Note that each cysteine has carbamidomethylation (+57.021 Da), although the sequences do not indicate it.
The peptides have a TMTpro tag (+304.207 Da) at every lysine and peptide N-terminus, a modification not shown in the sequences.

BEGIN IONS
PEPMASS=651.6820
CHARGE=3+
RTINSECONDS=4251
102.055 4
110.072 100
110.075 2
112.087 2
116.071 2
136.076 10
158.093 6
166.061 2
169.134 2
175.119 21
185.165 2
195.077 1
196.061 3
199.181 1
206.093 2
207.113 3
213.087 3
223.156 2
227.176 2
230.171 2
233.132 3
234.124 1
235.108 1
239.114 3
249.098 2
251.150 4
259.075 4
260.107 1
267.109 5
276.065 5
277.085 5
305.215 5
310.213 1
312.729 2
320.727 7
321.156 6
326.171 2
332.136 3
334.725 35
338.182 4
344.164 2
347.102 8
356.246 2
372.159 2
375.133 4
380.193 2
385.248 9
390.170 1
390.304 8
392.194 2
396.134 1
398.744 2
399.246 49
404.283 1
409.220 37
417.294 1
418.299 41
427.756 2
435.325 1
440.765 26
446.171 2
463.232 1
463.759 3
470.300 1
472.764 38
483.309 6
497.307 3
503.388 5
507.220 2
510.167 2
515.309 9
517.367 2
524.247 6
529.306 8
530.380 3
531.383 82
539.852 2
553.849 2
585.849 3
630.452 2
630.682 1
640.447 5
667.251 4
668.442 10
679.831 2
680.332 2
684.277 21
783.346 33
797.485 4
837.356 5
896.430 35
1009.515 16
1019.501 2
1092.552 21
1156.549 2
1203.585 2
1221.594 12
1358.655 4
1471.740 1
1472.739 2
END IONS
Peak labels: 102.055 = immonium E | 110.072 = immonium H | 112.087 = immonium R-NH3 | 136.076 = immonium Y | 158.093 = y(1)-NH3 | 175.119 = y(1) | 199.181 = int. IL-CO | 207.113 = int. AY-CO | 223.156 = int. LH-CO | 227.176 = int. IL | 235.108 = int. AY | 239.114 = int. HE-CO | 249.098 = int. HE-H2O | 251.150 = int. LH | 259.075 = int. EM[Oxidation]-H2O | 260.107 = int. VC | 267.109 = int. HE | 276.065 = int. CD | 277.085 = int. EM[Oxidation] | 305.215 = intact tag | 321.156 = y(2)-NH3 | 334.725 = b(3) 2+ | 338.182 = y(2) | 347.102 = int. CDA | 372.159 = int. EM[Oxidation]I-H2O | 375.133 = int. VCD | 380.193 = int. LHE | 390.170 = int. EM[Oxidation]I | 390.304 = a(1) | 392.194 = y(3)-NH3 | 399.246 = b(4) 2+ | 409.220 = y(3) | 418.299 = b(1) | 446.171 = int. VCDA | 463.759 = b(5)-H2O 2+ | 472.764 = b(5) 2+ | 503.388 = a(2) | 507.220 = y(4)-NH3 | 510.167 = int. CDAY | 524.247 = y(4) | 529.306 = b(6) 2+ | 531.383 = b(2) | 585.849 = b(7) 2+ | 640.447 = a(3) | 667.251 = y(5)-NH3 | 668.442 = b(3) | 684.277 = y(5) | 783.346 = y(6) | 797.485 = b(4) | 896.430 = y(7) | 1009.515 = y(8) | 1092.552 = y(9)-CH4SO | 1156.549 = y(9) | 1221.594 = y(10)-CH4SO | 1358.655 = y(11)-CH4SO | 1471.740 = y(12)-CH4SO | 1472.739 = y(12)-CH4SO isotope
Best candidate: LLHEM[Oxidation]ILVCDAYR
Estimated confidence: secure
Modified residues: oxidation on M5 | Molecular formula: C80[13C]7H142N20[15N]2O24S2 | Error: +2.9 ppm | Explained intensity: 84% | Bond coverage: 12 of 12 | Source protein: Coatomer subunit beta (COPB1, P53618) | Position in protein: 94-106 | Neutral mass: 1952.024 Da

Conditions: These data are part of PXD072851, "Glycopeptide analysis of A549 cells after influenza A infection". Cells lysed in strong lysis buffer, trypsin digestion, TMT labelling, glycopeptide enrichment with phenylboronic acid beads (glyco proteome), off-line pre-fractionation, nano-LC-MS/MS on Orbitrap (Q Exactive Plus / Exploris 480). Sample conditions: organism: Homo sapiens; influenza A virus; strain: A549; material: cells; fraction: F13. Protease: trypsin. Fragmentation: HCD.